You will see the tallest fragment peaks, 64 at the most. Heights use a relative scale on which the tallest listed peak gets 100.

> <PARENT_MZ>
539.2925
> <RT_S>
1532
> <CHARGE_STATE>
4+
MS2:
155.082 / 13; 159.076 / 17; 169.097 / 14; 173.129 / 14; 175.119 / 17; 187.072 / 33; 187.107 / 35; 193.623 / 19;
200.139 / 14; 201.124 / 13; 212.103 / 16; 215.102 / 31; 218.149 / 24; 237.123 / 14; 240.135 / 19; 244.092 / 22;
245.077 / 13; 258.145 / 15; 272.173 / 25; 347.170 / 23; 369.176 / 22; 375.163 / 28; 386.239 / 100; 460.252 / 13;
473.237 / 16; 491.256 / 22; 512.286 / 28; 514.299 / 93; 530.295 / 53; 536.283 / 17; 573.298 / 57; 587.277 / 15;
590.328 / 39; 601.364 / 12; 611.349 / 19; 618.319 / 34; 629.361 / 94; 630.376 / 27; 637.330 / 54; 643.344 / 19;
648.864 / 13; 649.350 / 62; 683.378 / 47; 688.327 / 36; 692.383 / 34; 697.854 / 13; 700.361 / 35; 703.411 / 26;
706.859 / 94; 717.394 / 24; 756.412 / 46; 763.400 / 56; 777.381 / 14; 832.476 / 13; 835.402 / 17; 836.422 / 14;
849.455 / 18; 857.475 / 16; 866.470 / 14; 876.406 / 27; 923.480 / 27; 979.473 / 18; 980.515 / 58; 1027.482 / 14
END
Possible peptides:
#1 KAVSGSVIDSRPVSAGEGAPAAK	very high
PTMs: none | Elemental formula: C91H156N28O32 | Share of listed intensity explained: 58% | Bond coverage: 12 of 22 | From protein: Phage tail protein (Pden_1996, A1B3J4) | Location: 47-69 | Organism: Paracoccus denitrificans | Observed mass: 2153.141 Da | Stretches of unproven order: K1-A2, V3-S4, G5-S6, S10-V13, G18-A21, A22-K23
Ions assigned:
159.076	int(SA)
169.097	int(AP)
187.072	int(GE)
187.107	int(VS)
193.623	b4++
200.139	b2
201.124	y2-NH3
218.149	y2
240.135	int(APA)
244.092	int(GEG)
258.145	int(AVS)
386.239	b4
512.286	b6-H2O
514.299	y6
530.295	b6
590.328	b12-H2O++
601.364	a7
611.349	b7-H2O
629.361	b7
643.344	y7
648.864	b13++
649.350	y14++
683.378	b14-H2O++
692.383	b14++
697.854	y15-H2O++
700.361	y8
706.859	y15++
756.412	b16++
763.400	y16++
857.475	b9

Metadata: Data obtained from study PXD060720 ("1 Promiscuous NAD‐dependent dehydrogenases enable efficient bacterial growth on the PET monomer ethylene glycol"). Sampled organism(s): Paracoccus denitrificans SD1. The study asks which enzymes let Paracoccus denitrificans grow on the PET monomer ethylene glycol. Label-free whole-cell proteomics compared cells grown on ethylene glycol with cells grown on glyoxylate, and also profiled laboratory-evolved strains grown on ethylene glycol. Conditions of this sample: material: cells. Digest: trypsin. Run on Orbitrap Exploris 480, fragmented with HCD.